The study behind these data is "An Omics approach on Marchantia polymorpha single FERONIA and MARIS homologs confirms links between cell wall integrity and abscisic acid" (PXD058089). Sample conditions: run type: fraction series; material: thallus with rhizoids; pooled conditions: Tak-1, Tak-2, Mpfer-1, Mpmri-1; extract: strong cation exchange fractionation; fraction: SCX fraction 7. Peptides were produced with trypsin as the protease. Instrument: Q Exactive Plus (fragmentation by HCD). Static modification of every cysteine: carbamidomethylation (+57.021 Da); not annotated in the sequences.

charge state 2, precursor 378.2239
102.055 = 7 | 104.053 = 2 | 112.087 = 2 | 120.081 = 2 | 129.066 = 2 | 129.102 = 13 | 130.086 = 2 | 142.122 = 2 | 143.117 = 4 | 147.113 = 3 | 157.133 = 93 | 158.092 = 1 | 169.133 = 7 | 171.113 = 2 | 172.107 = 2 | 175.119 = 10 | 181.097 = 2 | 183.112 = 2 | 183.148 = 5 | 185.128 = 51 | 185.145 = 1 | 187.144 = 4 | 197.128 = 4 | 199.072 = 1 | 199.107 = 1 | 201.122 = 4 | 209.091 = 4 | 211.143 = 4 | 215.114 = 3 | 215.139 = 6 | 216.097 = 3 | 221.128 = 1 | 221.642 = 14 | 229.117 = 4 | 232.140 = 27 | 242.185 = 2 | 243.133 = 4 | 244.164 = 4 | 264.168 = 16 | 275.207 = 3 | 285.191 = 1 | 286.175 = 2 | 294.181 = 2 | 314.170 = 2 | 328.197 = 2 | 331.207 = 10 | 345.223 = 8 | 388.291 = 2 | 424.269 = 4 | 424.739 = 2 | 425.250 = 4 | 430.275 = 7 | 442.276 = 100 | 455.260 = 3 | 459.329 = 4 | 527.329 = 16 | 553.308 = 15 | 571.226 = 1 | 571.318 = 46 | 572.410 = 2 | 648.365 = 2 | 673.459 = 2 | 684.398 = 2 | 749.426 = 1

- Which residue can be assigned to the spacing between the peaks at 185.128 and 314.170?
  The observed gap, 129.042, agrees with the residue mass of glutamate (E), 129.043.

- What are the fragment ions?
  y4 = 442.276, a2 = 157.133, b2 = 185.128, y5 = 571.318, y2 = 232.140, y5-H2O = 553.308, y4++ = 221.642, y1 = 175.119, y3 = 345.223, immonium E = 102.055, int. LE-CO = 215.139, int. PI-CO = 183.148, int. PI = 211.143, y4-H2O = 424.269, int. IG-CO = 143.117, y4-NH3 = 425.250, int. LE = 243.133, y2-NH3 = 215.114, a3 = 286.175, y6 = 684.398, y3-NH3 = 328.197, b3 = 314.170, immonium R-NH3 = 112.087, int. IG = 171.113, y1-NH3 = 158.092

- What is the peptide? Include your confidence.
  ALEPIGR - 99%